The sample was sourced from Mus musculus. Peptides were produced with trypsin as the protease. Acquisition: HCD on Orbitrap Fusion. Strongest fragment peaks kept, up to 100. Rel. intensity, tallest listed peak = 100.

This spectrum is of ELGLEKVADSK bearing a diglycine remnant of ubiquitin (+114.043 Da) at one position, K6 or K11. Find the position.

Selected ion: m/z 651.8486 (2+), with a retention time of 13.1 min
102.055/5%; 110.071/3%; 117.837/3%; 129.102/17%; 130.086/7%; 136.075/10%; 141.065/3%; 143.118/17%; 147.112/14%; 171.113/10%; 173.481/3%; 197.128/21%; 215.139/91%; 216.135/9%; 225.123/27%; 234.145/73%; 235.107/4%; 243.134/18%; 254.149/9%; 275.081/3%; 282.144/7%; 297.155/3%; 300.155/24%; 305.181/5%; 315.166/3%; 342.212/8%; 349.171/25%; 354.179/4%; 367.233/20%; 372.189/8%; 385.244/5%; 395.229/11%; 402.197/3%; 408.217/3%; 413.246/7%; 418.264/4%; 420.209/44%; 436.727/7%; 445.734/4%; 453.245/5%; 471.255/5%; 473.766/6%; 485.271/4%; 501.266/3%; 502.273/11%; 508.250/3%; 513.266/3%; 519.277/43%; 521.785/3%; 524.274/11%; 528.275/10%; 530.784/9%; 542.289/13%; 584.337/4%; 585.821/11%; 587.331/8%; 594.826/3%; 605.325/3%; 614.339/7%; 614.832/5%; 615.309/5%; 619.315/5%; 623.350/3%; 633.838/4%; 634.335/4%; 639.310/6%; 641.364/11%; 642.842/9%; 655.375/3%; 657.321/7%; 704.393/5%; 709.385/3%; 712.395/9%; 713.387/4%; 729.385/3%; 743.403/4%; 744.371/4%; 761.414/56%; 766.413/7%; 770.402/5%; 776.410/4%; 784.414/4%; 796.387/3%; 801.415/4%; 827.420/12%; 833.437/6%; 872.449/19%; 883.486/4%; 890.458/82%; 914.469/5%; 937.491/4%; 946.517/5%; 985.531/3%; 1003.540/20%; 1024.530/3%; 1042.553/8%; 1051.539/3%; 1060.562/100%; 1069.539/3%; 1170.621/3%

Judged by y2 at 234.145, y4 at 420.209 and y5 at 519.277, the fit is to K6 and not to K11. The modification sits at K6, so the peptide is ELGLEK[+114.0429]VADSK.

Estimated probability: 0.99
Peak assignments:
mz,ion
147.112,y1
234.145,y2
349.171,y3
420.209,y4
519.277,y5
761.414,y6
890.458,y7
445.734,y7++
1003.540,y8
502.273,y8++
1060.562,y9
530.784,y9++
587.331,y10++
243.134,b2
300.155,b3
784.414,b6
883.486,b7
129.102,y1-H2O
130.086,y1-NH3
216.135,y2-H2O
402.197,y4-H2O
501.266,y5-H2O
743.403,y6-H2O
872.449,y7-H2O
436.727,y7-H2O++
985.531,y8-H2O
1042.553,y9-H2O
521.785,y9-H2O++
225.123,b2-H2O
282.144,b3-H2O
395.229,b4-H2O
524.274,b5-H2O
766.413,b6-H2O
937.491,b8-NH3
1051.539,b9-H2O
102.055,a1
215.139,a2
642.842,prec-H2O++
143.118,internal-LG-CO
171.113,internal-LG
342.212,internal-K[+114.0429]V
354.179,internal-EK[+114.0429]-H2O
372.189,internal-EK[+114.0429]
453.245,internal-EK[+114.0429]V-H2O
471.255,internal-EK[+114.0429]V
485.271,internal-LEK[+114.0429]
528.275,internal-K[+114.0429]VAD
542.289,internal-GLEK[+114.0429]
584.337,internal-LEK[+114.0429]V